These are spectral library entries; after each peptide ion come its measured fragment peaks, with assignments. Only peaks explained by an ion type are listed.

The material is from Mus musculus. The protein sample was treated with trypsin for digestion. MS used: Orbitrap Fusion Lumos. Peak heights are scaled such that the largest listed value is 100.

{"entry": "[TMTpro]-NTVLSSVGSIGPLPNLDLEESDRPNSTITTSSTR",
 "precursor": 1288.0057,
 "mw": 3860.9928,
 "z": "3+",
 "mz": [3243.6316, 3043.5229, 2857.4167, 2600.2805, 2543.2468, 2333.1169, 1893.9153, 1613.8134, 1565.7798, 1320.6868, 1319.7573, 1303.6587, 1282.0092, 1262.7230, 1244.7164, 1164.5820, 1149.6438, 1062.6094, 1005.5880, 987.5817, 906.5179, 888.5038, 826.3976, 819.4888, 732.4565, 652.3295, 619.3728, 591.3786, 520.3053, 419.2567, 175.1187],
 "abundance": [25, 15, 41, 35, 19, 32, 81, 10, 15, 100, 11, 12, 12, 11, 17, 41, 21, 15, 13, 17, 23, 19, 19, 20, 39, 17, 58, 22, 36, 28, 23],
 "ion": ["y31", "y29", "y27", "y24", "y23", "y21", "y17", "y31-17^2", "y30^2", "y12", "b11", "y12-17", "prec-18^3", "b10", "b10-18", "y11", "b9", "b8", "b7", "b7-18", "b6", "b6-18", "y15^2", "b5", "b4", "y6", "b3", "a3", "b2", "b1", "y1"]}
Est. probability: 99%

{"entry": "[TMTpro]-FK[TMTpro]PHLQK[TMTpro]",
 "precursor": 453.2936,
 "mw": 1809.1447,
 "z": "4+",
 "mz": [1231.7775, 1203.7809, 1118.6952, 1090.6998, 981.6367, 926.5714, 884.5832, 856.5886, 829.5193, 692.4611, 579.3774, 562.3512, 561.3671, 530.3616, 451.3190, 424.2870, 305.2139, 235.1185, 207.1237, 120.0800, 110.0712],
 "abundance": [4, 3, 38, 27, 10, 11, 100, 9, 7, 15, 29, 15, 4, 3, 35, 3, 23, 10, 13, 5, 17],
 "ion": ["b5", "a5", "b4", "a4", "b3", "y5", "b2", "a2", "y4", "y3", "y2", "y2-17", "y2-18", "internal K[TMTpro]P", "y1", "a1", "cleaved tag", "internal PH", "internal PH-28", "immonium F", "immonium H"]}
Est. probability: 99%

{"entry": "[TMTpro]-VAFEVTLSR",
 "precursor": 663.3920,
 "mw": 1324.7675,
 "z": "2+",
 "mz": [951.5467, 933.5359, 922.4984, 851.4628, 850.5000, 751.4296, 704.3936, 622.3873, 575.3502, 476.2800, 475.3181, 404.2823, 376.2872, 305.2136, 262.1505, 245.1237, 175.1183, 158.0918, 120.0803],
 "abundance": [23, 20, 76, 19, 39, 96, 14, 34, 75, 20, 32, 68, 49, 100, 18, 28, 81, 21, 23],
 "ion": ["b6", "b6-18", "y8", "y7", "b5", "b4", "y6", "b3", "y5", "y4", "b2", "b1", "a1", "cleaved tag", "y2", "y2-17", "y1", "y1-17", "immonium F"]}
Est. probability: 99%

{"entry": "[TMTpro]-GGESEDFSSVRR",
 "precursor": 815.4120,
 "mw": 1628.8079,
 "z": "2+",
 "mz": [1455.7030, 1113.4921, 1082.5154, 1026.4705, 879.3978, 866.4468, 849.4168, 806.4042, 764.3733, 751.4190, 734.3939, 733.4081, 635.3301, 548.2982, 362.2354, 305.2142, 175.1187, 112.0869],
 "abundance": [11, 6, 7, 6, 51, 8, 6, 33, 11, 39, 20, 7, 6, 13, 8, 8, 100, 6],
 "ion": ["b11", "b8", "y9", "b7", "b6", "y7", "y7-17", "prec-18^2", "b5", "y6", "y6-17", "y6-18", "b4", "b3", "b1", "cleaved tag", "y1", "immonium R-17"]}
Est. probability: 99%